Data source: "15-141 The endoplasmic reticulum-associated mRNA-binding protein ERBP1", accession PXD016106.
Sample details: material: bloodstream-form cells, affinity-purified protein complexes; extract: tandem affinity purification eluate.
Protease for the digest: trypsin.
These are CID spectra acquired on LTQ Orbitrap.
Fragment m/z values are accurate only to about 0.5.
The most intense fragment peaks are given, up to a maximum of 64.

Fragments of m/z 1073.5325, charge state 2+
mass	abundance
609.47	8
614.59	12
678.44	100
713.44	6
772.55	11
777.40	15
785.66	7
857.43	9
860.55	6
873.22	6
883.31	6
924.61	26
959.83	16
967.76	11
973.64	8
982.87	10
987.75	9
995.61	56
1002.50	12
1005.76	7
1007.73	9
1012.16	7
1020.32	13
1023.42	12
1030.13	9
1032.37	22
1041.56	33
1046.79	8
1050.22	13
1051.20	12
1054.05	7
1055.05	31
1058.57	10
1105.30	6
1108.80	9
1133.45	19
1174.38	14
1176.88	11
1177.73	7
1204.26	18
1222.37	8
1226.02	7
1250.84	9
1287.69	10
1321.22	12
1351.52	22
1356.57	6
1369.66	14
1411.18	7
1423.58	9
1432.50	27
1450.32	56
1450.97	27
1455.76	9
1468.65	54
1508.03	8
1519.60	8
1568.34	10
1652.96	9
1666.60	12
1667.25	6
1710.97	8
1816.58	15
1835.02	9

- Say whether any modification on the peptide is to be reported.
  Yes - oxidation on M18.

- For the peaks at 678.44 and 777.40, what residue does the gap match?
  The gap equals 98.96 and corresponds to valine (V), which has a residue mass of 99.07.

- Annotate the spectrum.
  678.44,y6
777.40,y7 +V
924.61,y8 +F
995.61,y9 +A
1108.80,y10 +L
1356.57,y12 +TF
1519.60,y13 +Y
1222.37,b11
1369.66,b12 +F
1468.65,b13 +V
1652.96,b15 +PS
609.47,b6-H2O
873.22,b8-H2O
1020.32,b9-H2O
1133.45,b10-H2O
1351.52,b12-H2O
1835.02,b17-H2O

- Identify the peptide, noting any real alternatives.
  YGTGTFYTFLAFVPSTVM(ox)K, 0.99